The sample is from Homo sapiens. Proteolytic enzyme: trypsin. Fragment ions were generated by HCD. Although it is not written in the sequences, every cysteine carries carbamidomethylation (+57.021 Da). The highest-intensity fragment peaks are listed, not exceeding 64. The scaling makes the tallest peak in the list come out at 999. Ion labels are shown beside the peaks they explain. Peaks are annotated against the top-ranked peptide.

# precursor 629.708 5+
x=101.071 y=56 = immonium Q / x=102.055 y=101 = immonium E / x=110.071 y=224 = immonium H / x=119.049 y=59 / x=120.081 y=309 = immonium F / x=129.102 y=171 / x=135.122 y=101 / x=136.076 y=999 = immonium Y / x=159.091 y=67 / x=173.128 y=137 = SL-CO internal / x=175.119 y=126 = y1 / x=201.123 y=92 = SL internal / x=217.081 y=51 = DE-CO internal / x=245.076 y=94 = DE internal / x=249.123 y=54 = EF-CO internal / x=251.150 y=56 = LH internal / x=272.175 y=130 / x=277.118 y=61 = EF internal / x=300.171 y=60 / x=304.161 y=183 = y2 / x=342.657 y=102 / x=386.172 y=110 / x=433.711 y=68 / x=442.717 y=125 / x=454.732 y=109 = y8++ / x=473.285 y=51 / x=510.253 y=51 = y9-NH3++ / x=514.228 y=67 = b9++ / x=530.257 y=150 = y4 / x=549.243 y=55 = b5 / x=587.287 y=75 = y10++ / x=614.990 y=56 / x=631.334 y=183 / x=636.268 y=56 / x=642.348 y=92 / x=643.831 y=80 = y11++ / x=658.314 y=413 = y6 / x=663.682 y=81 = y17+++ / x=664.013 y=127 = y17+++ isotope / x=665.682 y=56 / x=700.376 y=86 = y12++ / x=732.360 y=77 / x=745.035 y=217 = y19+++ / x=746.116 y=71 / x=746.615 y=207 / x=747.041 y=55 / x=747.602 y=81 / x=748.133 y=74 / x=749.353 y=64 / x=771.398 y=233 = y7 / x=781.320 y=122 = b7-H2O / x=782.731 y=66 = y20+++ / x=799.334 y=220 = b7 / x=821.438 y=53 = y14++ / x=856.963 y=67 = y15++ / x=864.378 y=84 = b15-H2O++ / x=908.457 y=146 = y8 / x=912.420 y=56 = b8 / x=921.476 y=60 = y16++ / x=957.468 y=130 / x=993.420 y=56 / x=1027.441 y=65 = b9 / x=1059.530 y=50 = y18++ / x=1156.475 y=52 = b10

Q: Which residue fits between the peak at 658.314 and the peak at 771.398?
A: That is a gap of 113.084, so it matches leucine or isoleucine (L/I) (residue mass 113.084).

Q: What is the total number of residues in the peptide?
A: Length: 27 residues.

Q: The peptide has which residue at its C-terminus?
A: It is arginine (R).

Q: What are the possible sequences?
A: YGGRDYSLDEFEANKILHQHLGAPEER
Reliability: secure

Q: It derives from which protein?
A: Myoferlin (MYOF, Q9NZM1), residues 1700 to 1726.

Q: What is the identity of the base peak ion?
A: The annotation at m/z 136.076 is immonium Y, which stands for the immonium ion of tyrosine.